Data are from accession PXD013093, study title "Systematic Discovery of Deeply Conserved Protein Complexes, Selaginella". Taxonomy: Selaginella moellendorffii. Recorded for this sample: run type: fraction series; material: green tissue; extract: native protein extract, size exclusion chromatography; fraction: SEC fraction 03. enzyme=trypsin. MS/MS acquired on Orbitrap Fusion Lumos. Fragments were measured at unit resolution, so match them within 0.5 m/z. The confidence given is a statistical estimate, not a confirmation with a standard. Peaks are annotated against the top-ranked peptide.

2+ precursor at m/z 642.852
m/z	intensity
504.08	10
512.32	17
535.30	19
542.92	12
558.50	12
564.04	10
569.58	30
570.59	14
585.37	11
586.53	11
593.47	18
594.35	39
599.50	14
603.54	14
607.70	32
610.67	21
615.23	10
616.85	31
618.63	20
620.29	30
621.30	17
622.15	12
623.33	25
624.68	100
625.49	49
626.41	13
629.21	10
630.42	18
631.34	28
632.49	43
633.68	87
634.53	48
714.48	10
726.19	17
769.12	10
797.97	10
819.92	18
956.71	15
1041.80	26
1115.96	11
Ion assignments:
y5 585.37
y8 +HSF 956.71
y10++ +LQ 599.50
b9 1041.80
p-H2O++ 633.68
Suggested sequence: SLQHSFVLEPK (prob. 0.99)
PTMs: none; Calculated monoisotopic mass: 1283.6874 Da; Matched intensity: 16%; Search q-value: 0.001